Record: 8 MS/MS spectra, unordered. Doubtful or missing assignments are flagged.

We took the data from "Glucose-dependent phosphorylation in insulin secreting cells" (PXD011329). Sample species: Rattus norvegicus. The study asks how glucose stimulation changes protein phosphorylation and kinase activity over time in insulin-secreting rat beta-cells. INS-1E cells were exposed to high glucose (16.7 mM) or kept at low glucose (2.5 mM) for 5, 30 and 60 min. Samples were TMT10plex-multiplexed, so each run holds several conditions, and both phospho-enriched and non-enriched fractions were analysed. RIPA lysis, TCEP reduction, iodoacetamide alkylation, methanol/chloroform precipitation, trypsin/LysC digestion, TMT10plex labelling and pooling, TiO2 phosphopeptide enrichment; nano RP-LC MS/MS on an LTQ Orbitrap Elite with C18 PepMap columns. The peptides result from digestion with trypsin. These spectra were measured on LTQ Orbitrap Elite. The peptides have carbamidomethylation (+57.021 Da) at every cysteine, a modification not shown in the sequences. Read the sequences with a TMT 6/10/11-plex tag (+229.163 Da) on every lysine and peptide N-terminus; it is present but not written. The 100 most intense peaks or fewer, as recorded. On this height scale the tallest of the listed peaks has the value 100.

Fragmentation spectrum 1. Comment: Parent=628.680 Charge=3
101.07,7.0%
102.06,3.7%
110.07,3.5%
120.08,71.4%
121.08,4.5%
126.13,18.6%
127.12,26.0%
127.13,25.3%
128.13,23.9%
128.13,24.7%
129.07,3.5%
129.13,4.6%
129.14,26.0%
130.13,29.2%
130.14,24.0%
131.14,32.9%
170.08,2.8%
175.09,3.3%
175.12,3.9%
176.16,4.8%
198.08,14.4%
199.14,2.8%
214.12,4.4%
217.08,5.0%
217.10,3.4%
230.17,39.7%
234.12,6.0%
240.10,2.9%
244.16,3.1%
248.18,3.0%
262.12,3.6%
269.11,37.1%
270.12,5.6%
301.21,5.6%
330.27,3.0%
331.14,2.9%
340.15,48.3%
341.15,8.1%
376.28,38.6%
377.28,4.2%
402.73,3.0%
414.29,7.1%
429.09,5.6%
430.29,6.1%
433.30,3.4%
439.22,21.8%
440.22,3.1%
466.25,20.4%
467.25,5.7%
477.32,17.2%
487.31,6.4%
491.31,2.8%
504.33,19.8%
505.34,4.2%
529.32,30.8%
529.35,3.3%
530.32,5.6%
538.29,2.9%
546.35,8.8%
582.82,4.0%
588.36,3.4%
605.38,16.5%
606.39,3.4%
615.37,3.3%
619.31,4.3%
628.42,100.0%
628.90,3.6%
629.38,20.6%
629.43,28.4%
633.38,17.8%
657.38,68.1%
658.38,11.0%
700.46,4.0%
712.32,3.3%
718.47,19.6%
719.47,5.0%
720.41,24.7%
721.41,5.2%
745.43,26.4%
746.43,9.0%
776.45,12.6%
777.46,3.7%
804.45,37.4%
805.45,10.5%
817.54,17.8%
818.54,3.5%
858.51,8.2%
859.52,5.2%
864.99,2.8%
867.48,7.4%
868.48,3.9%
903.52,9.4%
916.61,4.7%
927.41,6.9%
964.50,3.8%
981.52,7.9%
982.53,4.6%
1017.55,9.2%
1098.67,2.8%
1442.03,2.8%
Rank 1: ALDQFVNFSEQK, very high
Explained peaks: 101.07 -> imm(Q), 102.06 -> imm(E), 120.08 -> imm(F), 121.08 -> imm(F) iso1, 126.13 -> reporter ion, 127.12 -> reporter ion, 127.13 -> reporter ion, 128.13 -> reporter ion, 128.13 -> reporter ion, 129.13 -> reporter ion, 129.14 -> reporter ion, 130.13 -> reporter ion, 130.14 -> reporter ion, 131.14 -> reporter ion, 214.12 -> internal VN, 217.08 -> internal SE, 230.17 -> intact tag, 234.12 -> internal NF-28, 244.16 -> y2-17^2, 262.12 -> internal NF, 301.21 -> b1, 376.28 -> y1, 377.28 -> y1 iso1, 414.29 -> b2, 487.31 -> y2-17, 504.33 -> y2, 505.34 -> y2 iso1, 529.32 -> b3, 530.32 -> b3 iso1, 615.37 -> y3-18, 629.38 -> a4, 633.38 -> y3, 657.38 -> b4, 658.38 -> b4 iso1, 720.41 -> y4, 721.41 -> y4 iso1, 776.45 -> a5, 777.46 -> a5 iso1, 804.45 -> b5, 805.45 -> b5 iso1, 867.48 -> y5, 868.48 -> y5 iso1, 903.52 -> b6, 964.50 -> y6-17, 981.52 -> y6, 982.53 -> y6 iso1, 1017.55 -> b7

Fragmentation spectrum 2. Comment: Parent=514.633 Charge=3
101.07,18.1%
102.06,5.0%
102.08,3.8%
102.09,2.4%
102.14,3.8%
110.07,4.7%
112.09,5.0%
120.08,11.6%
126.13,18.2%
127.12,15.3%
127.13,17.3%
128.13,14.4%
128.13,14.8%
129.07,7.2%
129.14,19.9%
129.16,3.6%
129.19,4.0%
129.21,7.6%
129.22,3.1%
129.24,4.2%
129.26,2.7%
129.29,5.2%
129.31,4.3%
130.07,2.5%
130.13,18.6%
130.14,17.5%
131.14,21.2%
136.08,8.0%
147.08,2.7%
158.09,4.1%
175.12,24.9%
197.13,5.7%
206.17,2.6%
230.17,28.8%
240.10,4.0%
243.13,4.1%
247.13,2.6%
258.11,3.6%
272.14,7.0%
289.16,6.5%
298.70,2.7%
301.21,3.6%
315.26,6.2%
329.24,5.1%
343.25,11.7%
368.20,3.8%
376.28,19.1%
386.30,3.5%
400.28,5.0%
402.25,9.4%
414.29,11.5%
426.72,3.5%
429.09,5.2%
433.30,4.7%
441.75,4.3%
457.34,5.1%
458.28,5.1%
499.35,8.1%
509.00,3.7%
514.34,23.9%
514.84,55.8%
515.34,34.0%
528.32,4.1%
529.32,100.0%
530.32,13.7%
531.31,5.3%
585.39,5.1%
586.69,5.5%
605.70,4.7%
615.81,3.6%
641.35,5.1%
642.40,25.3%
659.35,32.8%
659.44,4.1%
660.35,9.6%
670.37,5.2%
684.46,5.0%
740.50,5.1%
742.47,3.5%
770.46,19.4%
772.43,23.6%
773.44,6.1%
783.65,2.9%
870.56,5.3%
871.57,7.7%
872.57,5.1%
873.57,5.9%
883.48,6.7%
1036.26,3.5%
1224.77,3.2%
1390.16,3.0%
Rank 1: LADIQIEQLNR, very high
Explained peaks: 101.07 -> imm(Q), 102.06 -> imm(E), 102.08 -> imm(Q) iso1, 112.09 -> imm(R-17), 126.13 -> reporter ion, 127.12 -> reporter ion, 127.13 -> reporter ion, 128.13 -> reporter ion, 128.13 -> reporter ion, 129.14 -> reporter ion, 130.13 -> reporter ion, 130.14 -> reporter ion, 131.14 -> reporter ion, 158.09 -> y1-17, 175.12 -> y1, 230.17 -> intact tag, 240.10 -> internal EQ-18, 243.13 -> internal IE, 258.11 -> internal EQ, 272.14 -> y2-17, 289.16 -> y2, 315.26 -> a1, 343.25 -> b1, 386.30 -> a2, 402.25 -> y3, 414.29 -> b2, 441.75 -> y7-18^2, 529.32 -> b3, 530.32 -> b3 iso1, 642.40 -> b4, 659.35 -> y5, 660.35 -> y5 iso1, 770.46 -> b5, 772.43 -> y6

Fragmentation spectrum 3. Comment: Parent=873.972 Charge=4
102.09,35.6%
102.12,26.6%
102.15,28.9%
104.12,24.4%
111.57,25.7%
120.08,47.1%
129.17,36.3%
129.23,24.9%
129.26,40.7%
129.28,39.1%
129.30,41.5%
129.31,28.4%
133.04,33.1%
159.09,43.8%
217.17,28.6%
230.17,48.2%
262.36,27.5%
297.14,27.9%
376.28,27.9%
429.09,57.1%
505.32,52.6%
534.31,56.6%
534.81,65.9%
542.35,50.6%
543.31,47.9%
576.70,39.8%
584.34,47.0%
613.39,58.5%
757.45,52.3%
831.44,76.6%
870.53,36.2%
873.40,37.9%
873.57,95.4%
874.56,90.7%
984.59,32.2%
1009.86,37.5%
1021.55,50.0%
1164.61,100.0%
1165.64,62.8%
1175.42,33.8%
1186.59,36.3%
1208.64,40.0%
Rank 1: AAVAASGLNTVLEGDGQFTLLAPTNEAFEK, high
Explained peaks: 120.08 -> imm(F), 230.17 -> intact tag, 376.28 -> y1, 505.32 -> y2, 542.35 -> b4, 613.39 -> b5, 757.45 -> b7, 870.53 -> b8, 984.59 -> b9, 1164.61 -> y8

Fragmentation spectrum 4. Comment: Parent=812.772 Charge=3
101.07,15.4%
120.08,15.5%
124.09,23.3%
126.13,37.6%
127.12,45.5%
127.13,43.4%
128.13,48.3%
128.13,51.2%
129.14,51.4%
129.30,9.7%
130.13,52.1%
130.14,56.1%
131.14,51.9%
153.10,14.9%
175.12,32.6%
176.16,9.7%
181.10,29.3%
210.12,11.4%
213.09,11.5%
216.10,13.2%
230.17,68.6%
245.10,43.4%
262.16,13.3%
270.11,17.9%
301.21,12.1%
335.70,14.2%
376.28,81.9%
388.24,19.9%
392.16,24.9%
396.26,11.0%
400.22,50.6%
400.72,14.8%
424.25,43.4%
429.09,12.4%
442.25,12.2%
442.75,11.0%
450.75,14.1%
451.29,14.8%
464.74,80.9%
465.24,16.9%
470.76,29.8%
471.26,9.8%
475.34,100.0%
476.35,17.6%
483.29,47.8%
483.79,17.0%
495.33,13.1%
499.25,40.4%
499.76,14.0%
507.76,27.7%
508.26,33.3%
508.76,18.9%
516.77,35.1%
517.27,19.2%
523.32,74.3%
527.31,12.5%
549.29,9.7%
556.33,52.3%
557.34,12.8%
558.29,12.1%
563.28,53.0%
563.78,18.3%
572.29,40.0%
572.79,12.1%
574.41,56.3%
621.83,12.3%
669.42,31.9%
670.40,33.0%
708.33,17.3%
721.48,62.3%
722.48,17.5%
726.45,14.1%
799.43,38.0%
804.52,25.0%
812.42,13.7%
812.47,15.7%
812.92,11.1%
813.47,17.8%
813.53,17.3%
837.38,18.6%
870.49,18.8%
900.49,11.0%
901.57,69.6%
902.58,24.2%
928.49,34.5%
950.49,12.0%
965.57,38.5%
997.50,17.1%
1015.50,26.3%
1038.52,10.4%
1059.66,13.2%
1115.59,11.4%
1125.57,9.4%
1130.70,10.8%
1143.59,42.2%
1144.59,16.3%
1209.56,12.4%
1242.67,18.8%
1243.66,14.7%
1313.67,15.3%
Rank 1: GHVFEESQVAGTPM[Oxidation]FVVK, very high
Explained peaks: 101.07 -> imm(Q), 120.08 -> imm(F), 126.13 -> reporter ion, 127.12 -> reporter ion, 127.13 -> reporter ion, 128.13 -> reporter ion, 128.13 -> reporter ion, 129.14 -> reporter ion, 130.13 -> reporter ion, 130.14 -> reporter ion, 131.14 -> reporter ion, 216.10 -> internal SQ, 230.17 -> intact tag, 245.10 -> internal PM[Oxidation], 262.16 -> b3^2, 335.70 -> b4^2, 376.28 -> y1, 392.16 -> internal PM[Oxidation]F, 396.26 -> a2, 400.22 -> b5^2, 400.72 -> b5^2 iso1, 424.25 -> b2, 451.29 -> y6-64^2, 464.74 -> b6^2, 465.24 -> b6^2 iso1, 475.34 -> y2, 476.35 -> y2 iso1, 483.29 -> y6^2, 483.79 -> y6^2 iso1, 495.33 -> a3, 499.25 -> b7-18^2, 499.76 -> b7-18^2 iso1, 508.26 -> b7^2, 508.76 -> b7^2 iso1, 523.32 -> b3, 563.28 -> b8-18^2, 563.78 -> b8-18^2 iso1, 572.29 -> b8^2, 572.79 -> b8^2 iso1, 574.41 -> y3, 621.83 -> b9^2, 721.48 -> y4, 722.48 -> y4 iso1, 799.43 -> b5, 804.52 -> y5-64, 901.57 -> y6-64, 902.58 -> y6-64 iso1, 965.57 -> y6, 997.50 -> b7-18, 1015.50 -> b7, 1313.67 -> b10

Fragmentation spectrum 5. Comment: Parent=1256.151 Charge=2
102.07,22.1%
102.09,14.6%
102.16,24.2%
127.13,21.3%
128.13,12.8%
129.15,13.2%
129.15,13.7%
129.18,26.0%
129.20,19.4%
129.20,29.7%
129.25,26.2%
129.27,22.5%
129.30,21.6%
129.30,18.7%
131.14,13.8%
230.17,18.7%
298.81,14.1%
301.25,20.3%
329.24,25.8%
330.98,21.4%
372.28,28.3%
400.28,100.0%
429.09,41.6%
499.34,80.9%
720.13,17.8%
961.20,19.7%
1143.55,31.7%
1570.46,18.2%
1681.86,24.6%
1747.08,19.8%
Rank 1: VAVPFSPAVGVDFELESFSER, low
Explained peaks: 127.13 -> reporter ion, 128.13 -> reporter ion, 131.14 -> reporter ion, 230.17 -> intact tag, 301.25 -> a1, 329.24 -> b1, 372.28 -> a2, 400.28 -> b2, 499.34 -> b3, 1143.55 -> y9

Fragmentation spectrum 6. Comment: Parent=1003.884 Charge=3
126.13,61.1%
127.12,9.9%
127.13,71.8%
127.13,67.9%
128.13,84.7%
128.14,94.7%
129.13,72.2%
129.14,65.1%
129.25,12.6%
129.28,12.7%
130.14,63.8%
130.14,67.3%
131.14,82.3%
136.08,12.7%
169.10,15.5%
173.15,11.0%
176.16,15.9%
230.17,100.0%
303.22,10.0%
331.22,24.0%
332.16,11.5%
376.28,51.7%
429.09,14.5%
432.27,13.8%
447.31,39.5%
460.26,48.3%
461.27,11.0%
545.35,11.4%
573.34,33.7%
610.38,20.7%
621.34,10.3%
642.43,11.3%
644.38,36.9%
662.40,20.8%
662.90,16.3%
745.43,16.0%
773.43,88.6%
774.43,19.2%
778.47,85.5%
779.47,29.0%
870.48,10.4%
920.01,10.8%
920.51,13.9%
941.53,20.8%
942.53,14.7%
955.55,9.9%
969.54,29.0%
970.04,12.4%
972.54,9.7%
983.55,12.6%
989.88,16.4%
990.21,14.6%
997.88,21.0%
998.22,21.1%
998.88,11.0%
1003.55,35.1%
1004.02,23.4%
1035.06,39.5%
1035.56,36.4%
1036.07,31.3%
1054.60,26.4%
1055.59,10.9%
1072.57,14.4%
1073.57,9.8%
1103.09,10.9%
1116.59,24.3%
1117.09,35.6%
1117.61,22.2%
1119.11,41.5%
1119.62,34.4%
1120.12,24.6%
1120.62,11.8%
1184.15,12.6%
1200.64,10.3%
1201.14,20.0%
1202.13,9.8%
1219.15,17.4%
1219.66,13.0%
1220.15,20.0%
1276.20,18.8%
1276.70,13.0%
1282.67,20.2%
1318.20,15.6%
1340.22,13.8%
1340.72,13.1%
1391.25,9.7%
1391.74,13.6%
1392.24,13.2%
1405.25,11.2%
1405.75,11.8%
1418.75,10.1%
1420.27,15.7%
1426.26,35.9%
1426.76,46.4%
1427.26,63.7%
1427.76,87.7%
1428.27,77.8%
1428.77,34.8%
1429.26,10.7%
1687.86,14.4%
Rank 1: TELAEPIAIRPTSETVMYPAYAK, very high
Explained peaks: 126.13 -> reporter ion, 127.12 -> reporter ion, 127.13 -> reporter ion, 127.13 -> reporter ion, 128.13 -> reporter ion, 128.14 -> reporter ion, 129.13 -> reporter ion, 129.14 -> reporter ion, 130.14 -> reporter ion, 130.14 -> reporter ion, 131.14 -> reporter ion, 136.08 -> imm(Y), 169.10 -> internal PA, 230.17 -> intact tag, 303.22 -> a1, 331.22 -> b1, 332.16 -> internal YPA, 376.28 -> y1, 432.27 -> a2, 447.31 -> y2, 460.26 -> b2, 461.27 -> b2 iso1, 545.35 -> a3, 573.34 -> b3, 610.38 -> y3, 644.38 -> b4, 662.40 -> b10^2, 662.90 -> b10^2 iso1, 745.43 -> a5, 773.43 -> b5, 774.43 -> b5 iso1, 778.47 -> y5, 779.47 -> y5 iso1, 870.48 -> b6, 920.01 -> b15^2, 920.51 -> b15^2 iso1, 941.53 -> y6, 942.53 -> y6 iso1, 969.54 -> b16^2, 970.04 -> b16^2 iso1, 997.88 -> prec-18^3, 998.22 -> prec-18^3 iso1, 1035.06 -> b17^2, 1035.56 -> b17^2 iso1, 1036.07 -> b17^2 iso2, 1054.60 -> b8, 1072.57 -> y7, 1073.57 -> y7 iso1, 1116.59 -> b18^2, 1117.09 -> b18^2 iso1, 1117.61 -> b18^2 iso2, 1119.11 -> y18^2, 1119.62 -> y18^2 iso1, 1120.12 -> y18^2 iso2, 1120.62 -> y18^2 iso3, 1200.64 -> b20^2, 1201.14 -> b20^2 iso1, 1219.15 -> y20^2, 1219.66 -> y20^2 iso1, 1220.15 -> y20^2 iso2, 1340.22 -> y22^2, 1340.72 -> y22^2 iso1

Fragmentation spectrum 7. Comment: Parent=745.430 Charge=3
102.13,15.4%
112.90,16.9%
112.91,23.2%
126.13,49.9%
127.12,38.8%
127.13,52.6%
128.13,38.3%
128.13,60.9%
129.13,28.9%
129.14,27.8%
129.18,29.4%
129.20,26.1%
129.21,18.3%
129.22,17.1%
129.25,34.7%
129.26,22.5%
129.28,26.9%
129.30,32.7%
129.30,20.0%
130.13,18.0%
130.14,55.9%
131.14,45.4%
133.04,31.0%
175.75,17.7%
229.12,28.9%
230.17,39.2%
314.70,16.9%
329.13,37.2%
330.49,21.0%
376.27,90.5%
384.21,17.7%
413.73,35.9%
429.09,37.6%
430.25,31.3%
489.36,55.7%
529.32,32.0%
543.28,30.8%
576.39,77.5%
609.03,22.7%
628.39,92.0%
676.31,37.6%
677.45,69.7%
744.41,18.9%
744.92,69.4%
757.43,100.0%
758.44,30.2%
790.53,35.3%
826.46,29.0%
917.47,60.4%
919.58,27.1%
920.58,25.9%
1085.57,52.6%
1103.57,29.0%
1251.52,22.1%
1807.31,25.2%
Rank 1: AEVVECVSLVELTSLK, very high
Explained peaks: 126.13 -> reporter ion, 127.12 -> reporter ion, 127.13 -> reporter ion, 128.13 -> reporter ion, 128.13 -> reporter ion, 129.13 -> reporter ion, 129.14 -> reporter ion, 130.13 -> reporter ion, 130.14 -> reporter ion, 131.14 -> reporter ion, 133.04 -> imm(C(cam)), 229.12 -> internal EV, 230.17 -> intact tag, 376.27 -> y1, 430.25 -> b2, 489.36 -> y2, 529.32 -> b3, 576.39 -> y3, 628.39 -> b4, 677.45 -> y4, 757.43 -> b5, 790.53 -> y5, 917.47 -> b6, 919.58 -> y6, 920.58 -> y6 iso1, 1085.57 -> b8-18, 1103.57 -> b8

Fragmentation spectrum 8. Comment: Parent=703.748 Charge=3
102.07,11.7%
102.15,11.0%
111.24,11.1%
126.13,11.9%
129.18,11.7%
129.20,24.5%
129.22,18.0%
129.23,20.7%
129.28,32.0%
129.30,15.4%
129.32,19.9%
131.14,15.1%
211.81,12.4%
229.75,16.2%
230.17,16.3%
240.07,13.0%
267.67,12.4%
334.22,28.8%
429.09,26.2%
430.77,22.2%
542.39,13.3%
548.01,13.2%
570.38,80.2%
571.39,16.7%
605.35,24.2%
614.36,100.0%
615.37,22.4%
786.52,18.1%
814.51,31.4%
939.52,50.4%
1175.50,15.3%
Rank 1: LAGVPFLGSVPLDPQLTR, low
Explained peaks: 126.13 -> reporter ion, 131.14 -> reporter ion, 230.17 -> intact tag, 542.39 -> a4, 570.38 -> b4, 571.39 -> b4 iso1, 614.36 -> y5, 615.37 -> y5 iso1, 814.51 -> b6, 939.52 -> y8